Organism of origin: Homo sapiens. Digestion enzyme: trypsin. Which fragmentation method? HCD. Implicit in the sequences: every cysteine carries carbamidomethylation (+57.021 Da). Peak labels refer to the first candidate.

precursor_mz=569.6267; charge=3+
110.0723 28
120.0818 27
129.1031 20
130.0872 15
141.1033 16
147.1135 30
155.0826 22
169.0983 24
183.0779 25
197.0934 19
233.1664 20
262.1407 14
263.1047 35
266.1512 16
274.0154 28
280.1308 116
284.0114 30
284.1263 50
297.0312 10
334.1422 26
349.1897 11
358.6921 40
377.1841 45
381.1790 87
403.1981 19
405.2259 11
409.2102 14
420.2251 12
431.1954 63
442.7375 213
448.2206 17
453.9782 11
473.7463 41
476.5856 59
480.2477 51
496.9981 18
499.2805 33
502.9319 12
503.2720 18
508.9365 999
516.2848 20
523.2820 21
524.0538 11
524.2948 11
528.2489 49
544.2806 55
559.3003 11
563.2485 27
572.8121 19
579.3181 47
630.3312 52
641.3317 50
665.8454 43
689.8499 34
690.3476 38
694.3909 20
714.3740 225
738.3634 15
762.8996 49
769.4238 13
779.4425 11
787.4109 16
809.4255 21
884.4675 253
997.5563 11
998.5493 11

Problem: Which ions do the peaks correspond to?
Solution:
- y1, 147.1135
- y2, 262.1407
- y3, 409.2102
- y4, 480.2477
- y5, 579.3181
- y6 2+, 358.6921
- y7, 787.4109
- y8, 884.4675
- y8 2+, 442.7375
- y9, 997.5563
- y9 2+, 499.2805
- y10 2+, 572.8121
- y11 2+, 630.3312
- y12 2+, 665.8454
- y13 2+, 714.3740
- y13 3+, 476.5856
- y14 2+, 762.8996
- y14 3+, 508.9365
- b2, 183.0779
- b3, 280.1308
- b4, 377.1841
- b5, 448.2206
- b6, 563.2485
- y1-H2O, 129.1031
- y1-NH3, 130.0872
- b3-NH3, 263.1047
- b5-NH3, 431.1954
- a2, 155.0826
- a4, 349.1897
- a5, 420.2251
- internal-AP-CO, 141.1033
- internal-AP, 169.0983
- internal-APP, 266.1512
- internal-PAD, 284.1263
- internal-ADF, 334.1422
- internal-PPAD, 381.1790
- internal-PAHV, 405.2259
- internal-PPADF, 528.2489
- internal-PADFI, 544.2806
- internal-PPADFI, 641.3317
- immonium H, 110.0723
- immonium F, 120.0818

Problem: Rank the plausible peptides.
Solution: [Gln->pyro-Glu]-QAPPADFIPAHVAFDK
Confidence: 99%